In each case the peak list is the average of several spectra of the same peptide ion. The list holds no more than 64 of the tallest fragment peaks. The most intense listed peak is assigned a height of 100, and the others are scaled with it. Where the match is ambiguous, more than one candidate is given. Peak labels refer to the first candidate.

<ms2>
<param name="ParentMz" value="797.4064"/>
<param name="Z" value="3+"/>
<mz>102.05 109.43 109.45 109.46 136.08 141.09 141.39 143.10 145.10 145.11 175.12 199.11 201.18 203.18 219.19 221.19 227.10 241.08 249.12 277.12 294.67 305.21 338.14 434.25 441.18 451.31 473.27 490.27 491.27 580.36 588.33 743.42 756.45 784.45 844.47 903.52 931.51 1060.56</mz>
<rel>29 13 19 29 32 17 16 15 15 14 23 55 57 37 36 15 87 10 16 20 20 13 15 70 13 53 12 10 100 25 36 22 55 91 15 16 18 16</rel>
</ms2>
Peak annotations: 102.05 = imm E | 136.08 = imm Y | 199.11 = Q[Deamidated]P-CO internal | 227.10 = Q[Deamidated]P internal | 249.12 = FE-CO internal | 277.12 = FE internal | 305.21 = whole tag | 434.25 = b(1) | 451.31 = y(1) | 473.27 = b(2)-H2O | 491.27 = b(2) | 580.36 = y(2) | 588.33 = b(3) | 743.42 = y(3) | 756.45 = a(5) | 784.45 = b(5) | 844.47 = y(4) | 903.52 = a(6) | 931.51 = b(6) | 1060.56 = b(7)
Call: [iTRAQ8plex]-EGPPVFEQ[Deamidated]PEMTYEK[iTRAQ8plex]
ID confidence: 99%
PTMs: an iTRAQ 8-plex tag on the N-terminus, deamidation on Q8 and an iTRAQ 8-plex tag on K15
Molecular formula: C94[13C]14H164N22[15N]2O34S
Monoisotopic mass: 2389.1973 Da
Bond coverage: 10 of 14
Source protein: Ribulose bisphosphate carboxylase/oxygenase activase, chloroplastic (RCA, P10896)
Position in protein: 378-392

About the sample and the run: The material is from Arabidopsis thaliana. Fragmentation: HCD.